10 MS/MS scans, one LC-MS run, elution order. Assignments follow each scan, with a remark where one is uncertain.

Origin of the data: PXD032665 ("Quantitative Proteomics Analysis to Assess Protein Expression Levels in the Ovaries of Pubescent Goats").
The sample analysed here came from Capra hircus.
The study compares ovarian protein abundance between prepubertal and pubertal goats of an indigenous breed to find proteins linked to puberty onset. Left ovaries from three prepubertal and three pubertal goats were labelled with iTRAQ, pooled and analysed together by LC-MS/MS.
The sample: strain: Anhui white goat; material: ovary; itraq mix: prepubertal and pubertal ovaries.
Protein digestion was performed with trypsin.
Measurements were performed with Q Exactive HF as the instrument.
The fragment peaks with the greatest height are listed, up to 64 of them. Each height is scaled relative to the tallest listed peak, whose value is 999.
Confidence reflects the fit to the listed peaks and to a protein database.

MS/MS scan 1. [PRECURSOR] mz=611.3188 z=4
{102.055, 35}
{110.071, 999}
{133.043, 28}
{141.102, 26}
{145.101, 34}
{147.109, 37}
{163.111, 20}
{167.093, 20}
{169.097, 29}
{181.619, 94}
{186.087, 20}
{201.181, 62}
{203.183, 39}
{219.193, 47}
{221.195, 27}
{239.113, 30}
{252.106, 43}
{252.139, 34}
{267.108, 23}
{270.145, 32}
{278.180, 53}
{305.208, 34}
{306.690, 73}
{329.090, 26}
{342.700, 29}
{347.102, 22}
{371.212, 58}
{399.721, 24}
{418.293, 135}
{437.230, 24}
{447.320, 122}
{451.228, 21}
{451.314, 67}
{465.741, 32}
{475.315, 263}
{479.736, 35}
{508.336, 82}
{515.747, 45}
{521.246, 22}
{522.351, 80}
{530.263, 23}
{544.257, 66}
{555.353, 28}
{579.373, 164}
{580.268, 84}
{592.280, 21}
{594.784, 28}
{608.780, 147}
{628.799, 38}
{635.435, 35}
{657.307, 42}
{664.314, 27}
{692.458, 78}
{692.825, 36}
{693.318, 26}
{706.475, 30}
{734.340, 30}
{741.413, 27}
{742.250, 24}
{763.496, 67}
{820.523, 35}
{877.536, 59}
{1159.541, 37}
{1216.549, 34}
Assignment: [iTRAQ8plex]-IHE[Carbamidomethyl]GC[Carbamidomethyl]EEPATHNALAK[iTRAQ8plex]
Match confidence: speculative, 25%
Alternatives: [iTRAQ8plex]-IHEGC[Carbamidomethyl]EE[Carbamidomethyl]PATHNALAK[iTRAQ8plex] (speculative, 20%); [iTRAQ8plex]-IHEGC[Carbamidomethyl]E[Carbamidomethyl]EPATHNALAK[iTRAQ8plex] (speculative, 20%)
What each peak is (top candidate):
{102.055, 35} imm. E
{110.071, 999} imm. H
{133.043, 28} imm. C(cam)
{141.102, 26} int PA-CO
{145.101, 34} ?
{147.109, 37} ?
{163.111, 20} ?
{167.093, 20} ?
{169.097, 29} int PA
{181.619, 94} ?
{186.087, 20} int NA
{201.181, 62} ?
{203.183, 39} ?
{219.193, 47} ?
{221.195, 27} ?
{239.113, 30} int TH
{252.106, 43} int HN
{252.139, 34} ?
{267.108, 23} ?
{270.145, 32} int PAT
{278.180, 53} b2++
{305.208, 34} intact tag
{306.690, 73} ?
{329.090, 26} int GC[Carbamidomethyl]E-H2O
{342.700, 29} ?
{347.102, 22} int GC[Carbamidomethyl]E
{371.212, 58} b3++
{399.721, 24} b4++
{418.293, 135} b1
{437.230, 24} ?
{447.320, 122} ?
{451.228, 21} ?
{451.314, 67} y1
{465.741, 32} ?
{475.315, 263} ?
{479.736, 35} b5++
{508.336, 82} ?
{515.747, 45} ?
{521.246, 22} int PATHN
{522.351, 80} y2
{530.263, 23} ?
{544.257, 66} b6++
{555.353, 28} b2
{579.373, 164} ?
{580.268, 84} ?
{592.280, 21} int PATHNA
{594.784, 28} ?
{608.780, 147} b7++
{628.799, 38} ?
{635.435, 35} y3
{657.307, 42} b8++
{664.314, 27} ?
{692.458, 78} ?
{692.825, 36} b9++
{693.318, 26} ?
{706.475, 30} y4
{734.340, 30} b10-H2O++
{741.413, 27} b3
{742.250, 24} ?
{763.496, 67} ?
{820.523, 35} y5
{877.536, 59} ?
{1159.541, 37} ?
{1216.549, 34} b7

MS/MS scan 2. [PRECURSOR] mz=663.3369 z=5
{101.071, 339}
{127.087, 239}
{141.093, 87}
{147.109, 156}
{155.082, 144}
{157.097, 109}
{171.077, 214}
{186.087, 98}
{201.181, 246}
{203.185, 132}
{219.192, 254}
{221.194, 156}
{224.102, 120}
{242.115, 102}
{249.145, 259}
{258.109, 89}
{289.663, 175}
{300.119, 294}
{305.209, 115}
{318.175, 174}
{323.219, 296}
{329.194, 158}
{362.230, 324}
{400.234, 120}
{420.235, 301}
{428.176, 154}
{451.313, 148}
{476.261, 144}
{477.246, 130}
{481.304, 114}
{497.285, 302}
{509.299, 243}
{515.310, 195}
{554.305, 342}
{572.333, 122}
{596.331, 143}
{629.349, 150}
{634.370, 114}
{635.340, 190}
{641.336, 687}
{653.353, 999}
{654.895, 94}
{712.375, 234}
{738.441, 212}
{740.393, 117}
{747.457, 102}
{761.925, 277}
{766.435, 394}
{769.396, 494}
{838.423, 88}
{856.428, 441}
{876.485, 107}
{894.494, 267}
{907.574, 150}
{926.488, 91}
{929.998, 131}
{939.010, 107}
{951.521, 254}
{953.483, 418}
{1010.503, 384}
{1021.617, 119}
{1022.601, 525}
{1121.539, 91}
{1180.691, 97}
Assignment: [iTRAQ8plex]-GHRGFSGLQGPPGPPGSPGEQGPSGASGPAGPR isolated at M+1
Match confidence: good, 90%
Theoretical neutral mass: 3310.6498 Da | Cleavages seen: 11 of 32 | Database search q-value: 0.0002
What each peak is:
{101.071, 339} imm. Q
{127.087, 239} ?
{141.093, 87} ?
{147.109, 156} ?
{155.082, 144} ?
{157.097, 109} ?
{171.077, 214} ?
{186.087, 98} ?
{201.181, 246} ?
{203.185, 132} ?
{219.192, 254} ?
{221.194, 156} ?
{224.102, 120} int PGS-H2O
{242.115, 102} int PGS
{249.145, 259} y5++
{258.109, 89} ?
{289.663, 175} ?
{300.119, 294} ?
{305.209, 115} ?
{318.175, 174} ?
{323.219, 296} ?
{329.194, 158} y3
{362.230, 324} b1
{400.234, 120} y4
{420.235, 301} ?
{428.176, 154} ?
{451.313, 148} ?
{476.261, 144} ?
{477.246, 130} y11++
{481.304, 114} ?
{497.285, 302} y5
{509.299, 243} ?
{515.310, 195} ?
{554.305, 342} y6
{572.333, 122} ?
{596.331, 143} ?
{629.349, 150} ?
{634.370, 114} ?
{635.340, 190} ?
{641.336, 687} y7
{653.353, 999} ?
{654.895, 94} ?
{712.375, 234} y8
{738.441, 212} ?
{740.393, 117} ?
{747.457, 102} ?
{761.925, 277} ?
{766.435, 394} ?
{769.396, 494} y9
{838.423, 88} y10-H2O
{856.428, 441} y10
{876.485, 107} ?
{894.494, 267} ?
{907.574, 150} ?
{926.488, 91} ?
{929.998, 131} ?
{939.010, 107} ?
{951.521, 254} ?
{953.483, 418} y11
{1010.503, 384} y12
{1021.617, 119} ?
{1022.601, 525} ?
{1121.539, 91} y13-NH3
{1180.691, 97} ?

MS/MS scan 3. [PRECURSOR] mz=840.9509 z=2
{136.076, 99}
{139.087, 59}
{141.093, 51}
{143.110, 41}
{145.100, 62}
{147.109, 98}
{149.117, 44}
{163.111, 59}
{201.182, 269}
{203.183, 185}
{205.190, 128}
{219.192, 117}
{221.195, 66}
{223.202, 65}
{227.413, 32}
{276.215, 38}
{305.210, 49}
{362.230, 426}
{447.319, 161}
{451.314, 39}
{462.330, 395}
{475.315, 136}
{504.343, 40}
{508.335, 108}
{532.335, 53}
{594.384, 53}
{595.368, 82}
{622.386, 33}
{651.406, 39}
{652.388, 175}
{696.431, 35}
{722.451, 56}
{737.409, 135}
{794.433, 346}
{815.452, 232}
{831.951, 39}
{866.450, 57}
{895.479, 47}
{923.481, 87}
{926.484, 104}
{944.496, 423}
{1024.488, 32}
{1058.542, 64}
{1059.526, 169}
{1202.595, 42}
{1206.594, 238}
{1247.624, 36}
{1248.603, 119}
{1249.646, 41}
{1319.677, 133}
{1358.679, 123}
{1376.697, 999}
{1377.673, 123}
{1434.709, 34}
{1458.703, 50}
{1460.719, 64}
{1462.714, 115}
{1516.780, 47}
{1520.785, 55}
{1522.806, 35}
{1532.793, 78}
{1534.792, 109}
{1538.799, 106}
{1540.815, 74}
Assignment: unassigned

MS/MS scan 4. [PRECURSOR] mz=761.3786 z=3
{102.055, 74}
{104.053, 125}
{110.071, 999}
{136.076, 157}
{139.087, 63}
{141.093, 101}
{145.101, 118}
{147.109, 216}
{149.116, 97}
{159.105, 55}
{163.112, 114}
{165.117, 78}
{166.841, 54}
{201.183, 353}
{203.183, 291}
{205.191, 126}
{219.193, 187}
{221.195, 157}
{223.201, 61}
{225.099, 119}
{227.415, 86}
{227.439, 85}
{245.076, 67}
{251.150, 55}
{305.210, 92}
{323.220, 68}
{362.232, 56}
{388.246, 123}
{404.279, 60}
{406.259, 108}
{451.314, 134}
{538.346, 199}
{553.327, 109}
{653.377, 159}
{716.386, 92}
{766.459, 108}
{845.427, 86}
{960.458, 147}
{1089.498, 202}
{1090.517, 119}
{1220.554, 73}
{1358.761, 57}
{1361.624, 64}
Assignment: [iTRAQ8plex]-TFYEDEMASHLDSK[iTRAQ8plex] isolated at M+1
Match confidence: firm, 99%
Theoretical neutral mass: 2280.1194 Da | Cleavages seen: 11 of 13 | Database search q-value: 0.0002
What each peak is:
{102.055, 74} imm. E
{104.053, 125} imm. M
{110.071, 999} imm. H
{136.076, 157} imm. Y
{139.087, 63} ?
{141.093, 101} ?
{145.101, 118} ?
{147.109, 216} ?
{149.116, 97} ?
{159.105, 55} ?
{163.112, 114} ?
{165.117, 78} ?
{166.841, 54} ?
{201.183, 353} ?
{203.183, 291} ?
{205.191, 126} ?
{219.193, 187} ?
{221.195, 157} ?
{223.201, 61} ?
{225.099, 119} int SH
{227.415, 86} ?
{227.439, 85} ?
{245.076, 67} int ED
{251.150, 55} int HL
{305.210, 92} intact tag
{323.220, 68} ?
{362.232, 56} ?
{388.246, 123} ?
{404.279, 60} ?
{406.259, 108} b1
{451.314, 134} y1
{538.346, 199} y2
{553.327, 109} b2
{653.377, 159} y3
{716.386, 92} b3
{766.459, 108} y4
{845.427, 86} b4
{960.458, 147} b5
{1089.498, 202} b6
{1090.517, 119} ?
{1220.554, 73} b7
{1358.761, 57} ?
{1361.624, 64} ?

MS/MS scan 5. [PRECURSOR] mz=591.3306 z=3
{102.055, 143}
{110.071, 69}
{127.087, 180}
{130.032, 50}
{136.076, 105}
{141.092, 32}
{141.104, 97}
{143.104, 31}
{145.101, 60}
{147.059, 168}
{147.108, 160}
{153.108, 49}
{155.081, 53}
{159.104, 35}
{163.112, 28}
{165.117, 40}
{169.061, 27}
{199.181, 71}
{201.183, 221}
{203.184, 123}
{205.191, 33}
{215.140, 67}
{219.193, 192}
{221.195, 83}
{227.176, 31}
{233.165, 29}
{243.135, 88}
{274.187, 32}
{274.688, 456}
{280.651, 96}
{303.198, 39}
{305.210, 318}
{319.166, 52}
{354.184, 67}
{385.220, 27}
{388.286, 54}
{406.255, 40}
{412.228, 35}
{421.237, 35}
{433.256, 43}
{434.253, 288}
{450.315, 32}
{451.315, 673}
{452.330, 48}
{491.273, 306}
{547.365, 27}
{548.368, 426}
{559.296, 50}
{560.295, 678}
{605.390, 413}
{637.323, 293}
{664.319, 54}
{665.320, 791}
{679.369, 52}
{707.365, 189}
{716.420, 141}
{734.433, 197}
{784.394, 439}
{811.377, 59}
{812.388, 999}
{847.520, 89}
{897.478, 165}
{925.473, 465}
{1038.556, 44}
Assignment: [iTRAQ8plex]-EGC[Propionamide]FLLEGPK[iTRAQ8plex]
Match confidence: good, 90%
Theoretical neutral mass: 1770.9800 Da | Precursor error: -5.6 ppm | Cleavages seen: 9 of 9 | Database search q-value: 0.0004
What each peak is:
{102.055, 143} imm. E
{110.071, 69} ?
{127.087, 180} int GP-CO
{130.032, 50} ?
{136.076, 105} ?
{141.092, 32} ?
{141.104, 97} ?
{143.104, 31} ?
{145.101, 60} ?
{147.059, 168} ?
{147.108, 160} ?
{153.108, 49} ?
{155.081, 53} int GP
{159.104, 35} ?
{163.112, 28} ?
{165.117, 40} ?
{169.061, 27} ?
{199.181, 71} int LL-CO
{201.183, 221} ?
{203.184, 123} ?
{205.191, 33} ?
{215.140, 67} int LE-CO
{219.193, 192} ?
{221.195, 83} ?
{227.176, 31} int LL
{233.165, 29} ?
{243.135, 88} int LE
{274.187, 32} ?
{274.688, 456} y2++
{280.651, 96} ?
{303.198, 39} y3++
{305.210, 318} intact tag
{319.166, 52} ?
{354.184, 67} ?
{385.220, 27} ?
{388.286, 54} ?
{406.255, 40} a1
{412.228, 35} ?
{421.237, 35} ?
{433.256, 43} ?
{434.253, 288} b1
{450.315, 32} ?
{451.315, 673} y1
{452.330, 48} ?
{491.273, 306} b2
{547.365, 27} ?
{548.368, 426} y2
{559.296, 50} ?
{560.295, 678} ?
{605.390, 413} y3
{637.323, 293} a3
{664.319, 54} ?
{665.320, 791} b3
{679.369, 52} ?
{707.365, 189} ?
{716.420, 141} y4-H2O
{734.433, 197} y4
{784.394, 439} a4
{811.377, 59} ?
{812.388, 999} b4
{847.520, 89} y5
{897.478, 165} a5
{925.473, 465} b5
{1038.556, 44} b6

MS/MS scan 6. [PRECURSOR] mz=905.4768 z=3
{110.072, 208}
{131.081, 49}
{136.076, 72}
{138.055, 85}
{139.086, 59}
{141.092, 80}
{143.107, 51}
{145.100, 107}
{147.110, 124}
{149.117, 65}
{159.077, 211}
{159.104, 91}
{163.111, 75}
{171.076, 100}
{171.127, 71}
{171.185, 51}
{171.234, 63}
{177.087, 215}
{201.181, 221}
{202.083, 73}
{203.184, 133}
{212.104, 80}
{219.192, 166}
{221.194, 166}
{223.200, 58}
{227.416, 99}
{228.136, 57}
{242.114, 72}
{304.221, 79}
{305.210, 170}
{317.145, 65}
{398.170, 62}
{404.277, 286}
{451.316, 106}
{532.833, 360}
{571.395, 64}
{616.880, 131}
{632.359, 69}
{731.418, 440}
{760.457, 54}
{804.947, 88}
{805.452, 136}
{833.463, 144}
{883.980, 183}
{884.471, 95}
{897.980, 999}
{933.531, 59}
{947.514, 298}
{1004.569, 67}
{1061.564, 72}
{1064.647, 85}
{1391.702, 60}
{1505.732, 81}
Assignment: [iTRAQ8plex]-VGGNK[iTRAQ8plex]PAGGDFGEVLNSTASASA
Match confidence: good, 90%
Theoretical neutral mass: 2713.4132 Da | Precursor error: -1.7 ppm | Cleavages seen: 10 of 22 | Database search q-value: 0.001
What each peak is:
{110.072, 208} ?
{131.081, 49} ?
{136.076, 72} ?
{138.055, 85} ?
{139.086, 59} ?
{141.092, 80} ?
{143.107, 51} ?
{145.100, 107} ?
{147.110, 124} ?
{149.117, 65} ?
{159.077, 211} y2-H2O
{159.104, 91} ?
{163.111, 75} ?
{171.076, 100} ?
{171.127, 71} ?
{171.185, 51} ?
{171.234, 63} ?
{177.087, 215} y2
{201.181, 221} ?
{202.083, 73} int NS
{203.184, 133} ?
{212.104, 80} ?
{219.192, 166} ?
{221.194, 166} ?
{223.200, 58} ?
{227.416, 99} ?
{228.136, 57} ?
{242.114, 72} ?
{304.221, 79} ?
{305.210, 170} intact tag
{317.145, 65} y4-H2O
{398.170, 62} ?
{404.277, 286} b1
{451.316, 106} ?
{532.833, 360} b5++
{571.395, 64} ?
{616.880, 131} b7++
{632.359, 69} b4
{731.418, 440} b10++
{760.457, 54} ?
{804.947, 88} b11++
{805.452, 136} b11++ iso1
{833.463, 144} b12++
{883.980, 183} ?
{884.471, 95} ?
{897.980, 999} b13++
{933.531, 59} ?
{947.514, 298} b14++
{1004.569, 67} ?
{1061.564, 72} ?
{1064.647, 85} b5
{1391.702, 60} ?
{1505.732, 81} ?

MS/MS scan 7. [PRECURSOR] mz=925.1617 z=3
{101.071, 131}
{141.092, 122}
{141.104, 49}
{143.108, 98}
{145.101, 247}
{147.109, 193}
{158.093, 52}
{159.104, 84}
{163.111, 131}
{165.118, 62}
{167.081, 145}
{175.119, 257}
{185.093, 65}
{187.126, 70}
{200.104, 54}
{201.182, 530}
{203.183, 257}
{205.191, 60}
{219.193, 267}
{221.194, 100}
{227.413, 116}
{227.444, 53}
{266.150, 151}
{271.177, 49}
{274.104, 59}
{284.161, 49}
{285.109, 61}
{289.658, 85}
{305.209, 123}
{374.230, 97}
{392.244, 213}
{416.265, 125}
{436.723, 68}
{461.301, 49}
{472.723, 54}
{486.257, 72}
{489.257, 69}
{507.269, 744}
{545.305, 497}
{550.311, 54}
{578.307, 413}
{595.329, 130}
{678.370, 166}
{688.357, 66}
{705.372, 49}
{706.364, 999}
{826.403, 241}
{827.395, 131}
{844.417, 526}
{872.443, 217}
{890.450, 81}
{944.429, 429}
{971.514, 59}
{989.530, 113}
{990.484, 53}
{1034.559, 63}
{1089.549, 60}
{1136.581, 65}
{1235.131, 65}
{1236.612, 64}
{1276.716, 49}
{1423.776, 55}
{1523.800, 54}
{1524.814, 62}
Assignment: [iTRAQ8plex]-SDAQPSVFLFK[iTRAQ8plex]PSDEQLRT
Match confidence: good, 90%
Theoretical neutral mass: 2772.4908 Da | Precursor error: -9.9 ppm | Cleavages seen: 8 of 18 | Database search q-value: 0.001
What each peak is:
{101.071, 131} imm. Q
{141.092, 122} ?
{141.104, 49} ?
{143.108, 98} ?
{145.101, 247} ?
{147.109, 193} ?
{158.093, 52} ?
{159.104, 84} ?
{163.111, 131} ?
{165.118, 62} ?
{167.081, 145} ?
{175.119, 257} ?
{185.093, 65} ?
{187.126, 70} ?
{200.104, 54} ?
{201.182, 530} ?
{203.183, 257} ?
{205.191, 60} ?
{219.193, 267} ?
{221.194, 100} ?
{227.413, 116} ?
{227.444, 53} ?
{266.150, 151} int PSV-H2O
{271.177, 49} ?
{274.104, 59} ?
{284.161, 49} int PSV
{285.109, 61} ?
{289.658, 85} ?
{305.209, 123} intact tag
{374.230, 97} ?
{392.244, 213} b1
{416.265, 125} ?
{436.723, 68} ?
{461.301, 49} ?
{472.723, 54} ?
{486.257, 72} ?
{489.257, 69} b2-H2O
{507.269, 744} b2
{545.305, 497} ?
{550.311, 54} a3
{578.307, 413} b3
{595.329, 130} ?
{678.370, 166} a4
{688.357, 66} b4-H2O
{705.372, 49} ?
{706.364, 999} b4
{826.403, 241} ?
{827.395, 131} ?
{844.417, 526} ?
{872.443, 217} b6-H2O
{890.450, 81} b6
{944.429, 429} ?
{971.514, 59} b7-H2O
{989.530, 113} b7
{990.484, 53} ?
{1034.559, 63} y15++
{1089.549, 60} ?
{1136.581, 65} b8
{1235.131, 65} ?
{1236.612, 64} ?
{1276.716, 49} ?
{1423.776, 55} ?
{1523.800, 54} ?
{1524.814, 62} y10

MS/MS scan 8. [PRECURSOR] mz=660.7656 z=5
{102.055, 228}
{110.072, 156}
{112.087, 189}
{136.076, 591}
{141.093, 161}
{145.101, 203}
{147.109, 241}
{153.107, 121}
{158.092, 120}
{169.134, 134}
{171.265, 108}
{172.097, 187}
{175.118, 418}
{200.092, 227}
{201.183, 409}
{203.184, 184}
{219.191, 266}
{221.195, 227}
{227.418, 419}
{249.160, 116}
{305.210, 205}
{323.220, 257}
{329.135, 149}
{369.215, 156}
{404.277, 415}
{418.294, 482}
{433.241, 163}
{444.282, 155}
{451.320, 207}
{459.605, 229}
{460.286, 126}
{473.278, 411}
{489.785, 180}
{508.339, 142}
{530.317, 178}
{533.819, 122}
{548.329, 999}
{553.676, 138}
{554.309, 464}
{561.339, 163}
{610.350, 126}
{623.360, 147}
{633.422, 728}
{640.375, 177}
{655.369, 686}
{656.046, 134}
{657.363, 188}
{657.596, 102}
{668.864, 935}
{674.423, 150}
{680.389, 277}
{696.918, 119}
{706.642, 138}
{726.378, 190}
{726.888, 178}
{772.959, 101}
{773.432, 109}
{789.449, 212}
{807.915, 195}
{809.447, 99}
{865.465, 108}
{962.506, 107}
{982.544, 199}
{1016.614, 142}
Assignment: [iTRAQ8plex]-RFEQLELRPVLYN[Deamidated]YLDRDLTVSVR
Match confidence: firm, 99%
Theoretical neutral mass: 3298.7981 Da | Precursor error: -2.0 ppm | Cleavages seen: 14 of 23 | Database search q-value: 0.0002
What each peak is:
{102.055, 228} imm. E
{110.072, 156} ?
{112.087, 189} imm. R-NH3
{136.076, 591} imm. Y
{141.093, 161} ?
{145.101, 203} ?
{147.109, 241} ?
{153.107, 121} ?
{158.092, 120} y1-NH3
{169.134, 134} ?
{171.265, 108} ?
{172.097, 187} ?
{175.118, 418} y1
{200.092, 227} ?
{201.183, 409} ?
{203.184, 184} ?
{219.191, 266} ?
{221.195, 227} ?
{227.418, 419} ?
{249.160, 116} ?
{305.210, 205} intact tag
{323.220, 257} ?
{329.135, 149} ?
{369.215, 156} b3++
{404.277, 415} ?
{418.294, 482} ?
{433.241, 163} b4++
{444.282, 155} ?
{451.320, 207} ?
{459.605, 229} b8+++
{460.286, 126} y4
{473.278, 411} y8++
{489.785, 180} b5++
{508.339, 142} ?
{530.317, 178} ?
{533.819, 122} ?
{548.329, 999} ?
{553.676, 138} ?
{554.309, 464} b6++
{561.339, 163} y5
{610.350, 126} ?
{623.360, 147} ?
{633.422, 728} ?
{640.375, 177} ?
{655.369, 686} b13+++
{656.046, 134} ?
{657.363, 188} prec-NH3^5
{657.596, 102} ?
{668.864, 935} y11++
{674.423, 150} y6
{680.389, 277} b8-NH3++
{696.918, 119} ?
{706.642, 138} ?
{726.378, 190} y12++
{726.888, 178} ?
{772.959, 101} ?
{773.432, 109} ?
{789.449, 212} y7
{807.915, 195} y13++
{809.447, 99} ?
{865.465, 108} ?
{962.506, 107} y16++
{982.544, 199} b13++
{1016.614, 142} ?

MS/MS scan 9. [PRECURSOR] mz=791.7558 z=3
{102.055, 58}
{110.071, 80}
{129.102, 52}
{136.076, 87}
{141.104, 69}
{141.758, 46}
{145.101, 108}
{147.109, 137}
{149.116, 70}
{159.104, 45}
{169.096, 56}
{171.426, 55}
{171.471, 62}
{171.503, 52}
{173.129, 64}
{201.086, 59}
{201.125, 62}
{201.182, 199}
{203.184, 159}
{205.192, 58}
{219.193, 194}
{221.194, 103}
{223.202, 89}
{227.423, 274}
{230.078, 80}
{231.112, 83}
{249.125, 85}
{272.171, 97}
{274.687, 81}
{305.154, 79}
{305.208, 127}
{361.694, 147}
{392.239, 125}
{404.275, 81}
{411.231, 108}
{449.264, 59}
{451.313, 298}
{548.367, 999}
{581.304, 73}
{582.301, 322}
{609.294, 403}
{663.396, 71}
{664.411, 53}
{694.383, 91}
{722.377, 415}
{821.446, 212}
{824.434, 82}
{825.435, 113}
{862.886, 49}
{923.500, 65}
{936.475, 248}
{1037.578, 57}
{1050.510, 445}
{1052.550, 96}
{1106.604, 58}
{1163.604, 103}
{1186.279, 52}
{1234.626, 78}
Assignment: [iTRAQ8plex]-SGC[Carbamidomethyl]IVN[Deamidated]NLAEFTVDPK[iTRAQ8plex]
Match confidence: good, 95%
Theoretical neutral mass: 2372.2507 Da | Precursor error: -2.2 ppm | Cleavages seen: 12 of 15 | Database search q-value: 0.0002
What each peak is:
{102.055, 58} imm. E
{110.071, 80} ?
{129.102, 52} ?
{136.076, 87} ?
{141.104, 69} ?
{141.758, 46} ?
{145.101, 108} ?
{147.109, 137} ?
{149.116, 70} ?
{159.104, 45} ?
{169.096, 56} ?
{171.426, 55} ?
{171.471, 62} ?
{171.503, 52} ?
{173.129, 64} ?
{201.086, 59} int AE
{201.125, 62} ?
{201.182, 199} ?
{203.184, 159} ?
{205.192, 58} ?
{219.193, 194} ?
{221.194, 103} ?
{223.202, 89} ?
{227.423, 274} ?
{230.078, 80} int N[Deamidated]N
{231.112, 83} ?
{249.125, 85} ?
{272.171, 97} ?
{274.687, 81} y2++
{305.154, 79} ?
{305.208, 127} ?
{361.694, 147} ?
{392.239, 125} b1
{404.275, 81} ?
{411.231, 108} ?
{449.264, 59} b2
{451.313, 298} y1
{548.367, 999} y2
{581.304, 73} a3
{582.301, 322} ?
{609.294, 403} b3
{663.396, 71} y3
{664.411, 53} ?
{694.383, 91} a4
{722.377, 415} b4
{821.446, 212} b5
{824.434, 82} ?
{825.435, 113} ?
{862.886, 49} ?
{923.500, 65} ?
{936.475, 248} b6
{1037.578, 57} ?
{1050.510, 445} b7
{1052.550, 96} ?
{1106.604, 58} ?
{1163.604, 103} b8
{1186.279, 52} ?
{1234.626, 78} b9

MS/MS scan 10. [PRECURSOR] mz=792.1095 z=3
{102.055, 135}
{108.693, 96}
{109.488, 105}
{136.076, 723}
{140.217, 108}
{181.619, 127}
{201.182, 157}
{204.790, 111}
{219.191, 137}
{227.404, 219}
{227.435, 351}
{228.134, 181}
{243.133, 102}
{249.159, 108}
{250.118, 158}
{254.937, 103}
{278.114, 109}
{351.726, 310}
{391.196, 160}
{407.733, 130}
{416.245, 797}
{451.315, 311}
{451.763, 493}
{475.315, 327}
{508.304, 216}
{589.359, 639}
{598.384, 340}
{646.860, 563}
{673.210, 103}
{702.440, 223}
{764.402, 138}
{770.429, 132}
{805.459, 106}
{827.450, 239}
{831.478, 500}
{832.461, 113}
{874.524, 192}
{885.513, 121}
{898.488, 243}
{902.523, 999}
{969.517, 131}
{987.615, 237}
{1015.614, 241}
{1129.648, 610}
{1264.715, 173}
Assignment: unknown